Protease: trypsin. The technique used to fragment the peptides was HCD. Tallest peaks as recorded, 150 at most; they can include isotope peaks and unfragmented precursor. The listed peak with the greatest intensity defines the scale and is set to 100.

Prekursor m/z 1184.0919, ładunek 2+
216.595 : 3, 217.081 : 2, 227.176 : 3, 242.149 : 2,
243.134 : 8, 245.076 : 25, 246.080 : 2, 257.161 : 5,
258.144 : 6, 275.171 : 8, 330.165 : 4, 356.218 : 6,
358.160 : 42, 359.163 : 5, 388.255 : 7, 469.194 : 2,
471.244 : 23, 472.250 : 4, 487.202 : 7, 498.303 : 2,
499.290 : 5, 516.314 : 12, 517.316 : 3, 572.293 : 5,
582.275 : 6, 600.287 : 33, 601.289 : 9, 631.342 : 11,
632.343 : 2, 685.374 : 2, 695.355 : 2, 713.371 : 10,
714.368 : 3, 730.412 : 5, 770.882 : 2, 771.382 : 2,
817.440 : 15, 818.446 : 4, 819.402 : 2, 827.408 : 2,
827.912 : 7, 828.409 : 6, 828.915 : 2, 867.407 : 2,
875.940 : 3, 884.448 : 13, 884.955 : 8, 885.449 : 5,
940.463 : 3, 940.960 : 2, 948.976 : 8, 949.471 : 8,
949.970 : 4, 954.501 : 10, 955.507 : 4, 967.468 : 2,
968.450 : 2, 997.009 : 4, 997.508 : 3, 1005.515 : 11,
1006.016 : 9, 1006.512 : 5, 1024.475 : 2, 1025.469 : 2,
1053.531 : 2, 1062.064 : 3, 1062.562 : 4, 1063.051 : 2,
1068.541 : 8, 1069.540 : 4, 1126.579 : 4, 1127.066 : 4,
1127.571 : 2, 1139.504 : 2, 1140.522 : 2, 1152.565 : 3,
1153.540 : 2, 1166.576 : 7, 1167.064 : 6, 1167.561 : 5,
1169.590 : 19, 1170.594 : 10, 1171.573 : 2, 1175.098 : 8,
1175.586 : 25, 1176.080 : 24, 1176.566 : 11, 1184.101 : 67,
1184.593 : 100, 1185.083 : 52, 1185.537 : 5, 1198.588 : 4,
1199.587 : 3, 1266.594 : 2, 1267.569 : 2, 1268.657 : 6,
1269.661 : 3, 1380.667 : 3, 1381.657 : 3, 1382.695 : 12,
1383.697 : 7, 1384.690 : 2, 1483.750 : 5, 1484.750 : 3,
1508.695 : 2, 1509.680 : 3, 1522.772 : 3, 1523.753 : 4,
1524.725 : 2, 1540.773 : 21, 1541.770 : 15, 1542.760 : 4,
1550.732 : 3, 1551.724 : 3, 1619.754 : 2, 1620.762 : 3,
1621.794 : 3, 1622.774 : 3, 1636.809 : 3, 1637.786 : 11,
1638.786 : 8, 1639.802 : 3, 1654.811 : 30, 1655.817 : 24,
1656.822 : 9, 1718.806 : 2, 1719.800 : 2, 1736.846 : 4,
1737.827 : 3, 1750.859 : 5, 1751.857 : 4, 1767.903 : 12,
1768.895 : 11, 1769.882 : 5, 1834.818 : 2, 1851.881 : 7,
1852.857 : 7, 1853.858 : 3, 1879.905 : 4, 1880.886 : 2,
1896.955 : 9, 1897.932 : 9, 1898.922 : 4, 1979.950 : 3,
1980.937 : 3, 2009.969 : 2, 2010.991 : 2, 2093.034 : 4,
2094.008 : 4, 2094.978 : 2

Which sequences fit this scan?
DEILEINGTNVTNHSVDQLQK 99%

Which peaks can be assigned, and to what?
- 1184.593: precursor 2+ M+1
- 1184.101: precursor 2+
- 358.160: b(3)
- 600.287: b(5)
- 1654.811: y(15)
- 245.076: b(2)
- 1175.586: precursor-NH3 2+
- 1655.817: y(15) M+1
- 1176.080: precursor-NH3 2+ M+1
- 471.244: b(4)
- 1540.773: y(14)
- 1169.590: y(10)
- 817.440: y(7)
- 1541.770: y(14) M+1
- 516.314: y(4)
- 1382.695: y(12)
- 1767.903: y(16)
- 1637.786: b(15)
- 1768.895: y(16) M+1
- 1005.515: y(18) 2+
- 631.342: y(5)
- 1170.594: a(11)
- 954.501: y(8)
- 713.371: b(6)
- 1896.955: y(17)
- 601.289: b(5) M+1
- 1656.822: y(15) M+2
- 1006.016: y(18) 2+ M+1
- 243.134: internal EI
- 1068.541: y(9)
- 1175.098: precursor-H2O 2+
- 1638.786: b(15) M+1
- 949.471: y(17) 2+ M+1
- 275.171: y(2)
- 948.976: y(17) 2+
- 388.255: y(3)
- 1851.881: b(17)
- 827.912: y(15) 2+
- 1383.697: y(12) M+1
- 828.409: y(15) 2+ M+1
- 356.218: internal EIL
- 258.144: y(2)-NH3
- 582.275: b(5)-H2O
- 1268.657: y(11)
- 359.163: b(3) M+1
- 1483.750: y(13)
- 572.293: a(5)
- 1750.859: y(16)-NH3
- 499.290: y(4)-NH3
- 257.161: y(2)-H2O
- 730.412: y(6)
- 1006.512: y(18) 2+ M+2
- 1736.846: b(16)
- 472.250: b(4) M+1
- 1523.753: y(14)-NH3
- 997.009: y(18)-NH3 2+
- 1542.760: y(14) M+2
- 955.507: y(8) M+1
- 1069.540: y(9) M+1
- 1062.562: y(19) 2+ M+1
- 330.165: a(3)
- 1879.905: y(17)-NH3
- 949.970: y(17) 2+ M+2
- 818.446: y(7) M+1
- 1751.857: y(16)-NH3 M+1
- 1198.588: b(11)
- 1126.579: y(20) 2+
- 2093.034: b(19)
- 1550.732: b(14)
- 940.463: y(17)-NH3 2+
- 1522.772: y(14)-H2O
- 1620.762: b(15)-NH3
- 1484.750: y(13) M+1
- 1980.937: b(18) M+1
- 1269.661: y(11) M+1
- 1636.809: y(15)-H2O
- 997.508: y(18)-NH3 2+ M+1
- 1979.950: b(18)
- 1152.565: y(10)-NH3
- 517.316: y(4) M+1
- 875.940: y(16)-NH3 2+
- 1639.802: b(15) M+2
- 1062.064: y(19) 2+
- 227.176: internal IL
- 1199.587: b(11) M+1
- 1551.724: b(14) M+1
- 498.303: y(4)-H2O
- 828.915: y(15) 2+ M+2
- 632.343: y(5) M+1
- 940.960: y(17)-NH3 2+ M+1
- 827.408: b(7)
- 867.407: b(8)-NH3
- 770.882: y(14) 2+
- 771.382: y(14) 2+ M+1
- 217.081: a(2)
- 1384.690: y(12) M+2
- 685.374: a(6)
- 695.355: b(6)-H2O
- 968.450: b(9)-NH3
- 967.468: b(9)-H2O
- 1619.754: b(15)-H2O
- 242.149: internal QL
- 246.080: b(2) M+1

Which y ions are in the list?
y2, y3, y4, y5, y6, y7, y8, y9, y10, y11, y12, y13, y14, y15, y16, y17, y18, y19 and y20.

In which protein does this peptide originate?
55 kDa erythrocyte membrane protein (Mpp1, P70290), residues 115 to 135.

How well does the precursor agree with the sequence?
Taking 1184.0930 as the calculated m/z, the error equals -0.9 ppm.

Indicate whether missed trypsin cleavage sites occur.
None present.